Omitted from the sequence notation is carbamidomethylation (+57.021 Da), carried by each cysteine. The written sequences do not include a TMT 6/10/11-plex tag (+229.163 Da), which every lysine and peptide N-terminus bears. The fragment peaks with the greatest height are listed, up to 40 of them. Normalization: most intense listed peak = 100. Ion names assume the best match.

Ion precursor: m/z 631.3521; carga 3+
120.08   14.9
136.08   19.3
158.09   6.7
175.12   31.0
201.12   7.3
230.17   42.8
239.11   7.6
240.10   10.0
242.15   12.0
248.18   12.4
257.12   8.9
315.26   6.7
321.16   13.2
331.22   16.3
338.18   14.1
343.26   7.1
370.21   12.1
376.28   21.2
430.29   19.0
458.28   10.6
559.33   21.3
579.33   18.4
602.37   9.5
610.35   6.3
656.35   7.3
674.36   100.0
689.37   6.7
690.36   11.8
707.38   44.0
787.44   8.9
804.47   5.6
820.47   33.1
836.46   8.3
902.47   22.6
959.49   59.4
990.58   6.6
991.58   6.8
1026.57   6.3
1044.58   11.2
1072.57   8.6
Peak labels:
- 136.08: immonium Y
- 158.09: y1-NH3+
- 175.12: y1+
- 230.17: intact tag
- 242.15: internal IQ
- 257.12: internal QQ
- 321.16: y2-NH3+
- 331.22: b1+
- 338.18: y2+
- 370.21: internal IQQ
- 430.29: b2+
- 559.33: b3+
- 579.33: y4+
- 656.35: b4-H2O+
- 674.36: b4+
- 690.36: y5-NH3+
- 707.38: y5+
- 787.44: b5+
- 820.47: y6+
- 902.47: b6+
- 959.49: b7+
- 990.58: y8+
- 991.58: y8+ 13C
- 1044.58: a8+
- 1072.57: b8+
Proposed peptides:
#1 TVEDLDGLIQQIYR (0.99)
PTMs: only the fixed ones; Elemental formula: C81[13C]4H139N20[15N]O27; Calculated monoisotopic mass: 1891.0254 Da; Cleavages seen: 12 of 13; Protein: A-kinase anchor protein 8-like (Akap8l, Q9R0L7); Protein's organism: Mus musculus

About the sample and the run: This sample is of Mus musculus origin. Sample conditions: material: spinal cord, Triton X-100 insoluble fraction; extract: 0.5% Triton X-100 insoluble fraction. The proteins underwent trypsin digestion. Mass spectrometer used: Orbitrap Fusion Lumos.